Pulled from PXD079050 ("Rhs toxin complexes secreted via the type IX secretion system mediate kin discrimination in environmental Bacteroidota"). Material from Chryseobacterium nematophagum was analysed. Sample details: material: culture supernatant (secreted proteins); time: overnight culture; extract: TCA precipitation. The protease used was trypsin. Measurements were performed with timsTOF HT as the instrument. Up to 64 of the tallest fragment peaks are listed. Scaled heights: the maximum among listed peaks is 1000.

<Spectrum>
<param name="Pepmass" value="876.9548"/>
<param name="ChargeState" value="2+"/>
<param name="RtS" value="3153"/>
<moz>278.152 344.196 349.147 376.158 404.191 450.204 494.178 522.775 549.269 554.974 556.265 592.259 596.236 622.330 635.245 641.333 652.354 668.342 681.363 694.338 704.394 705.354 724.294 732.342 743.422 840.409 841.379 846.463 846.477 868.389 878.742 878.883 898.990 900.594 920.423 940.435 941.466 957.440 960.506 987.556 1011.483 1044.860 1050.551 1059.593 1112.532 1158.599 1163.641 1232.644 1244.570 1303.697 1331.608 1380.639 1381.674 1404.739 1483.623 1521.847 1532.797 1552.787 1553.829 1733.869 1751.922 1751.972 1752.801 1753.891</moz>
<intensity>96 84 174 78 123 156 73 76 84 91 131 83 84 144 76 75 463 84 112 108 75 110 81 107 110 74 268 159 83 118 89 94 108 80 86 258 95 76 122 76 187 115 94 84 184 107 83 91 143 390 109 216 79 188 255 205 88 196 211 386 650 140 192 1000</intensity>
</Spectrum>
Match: NSFTPFVNLTQSELR (0.90)
Precursor mass error: +6.2 ppm | Backbone bonds with an ion: 5 of 14 | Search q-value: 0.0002 | From protein: TonB-dependent receptor (D1631_02180, A0A3M7TD79) | Species: Chryseobacterium nematophagum | Precursor neutral mass: 1751.895 Da | Order taken from the database: N1-F3, P5-F6, L9-R15
What each peak is: 846.463 [y7], 960.506 [y8], 1059.593 [y9], 1303.697 [y11], 652.354 [y11^2], 1404.739 [y12], 349.147 [b3], 450.204 [b4]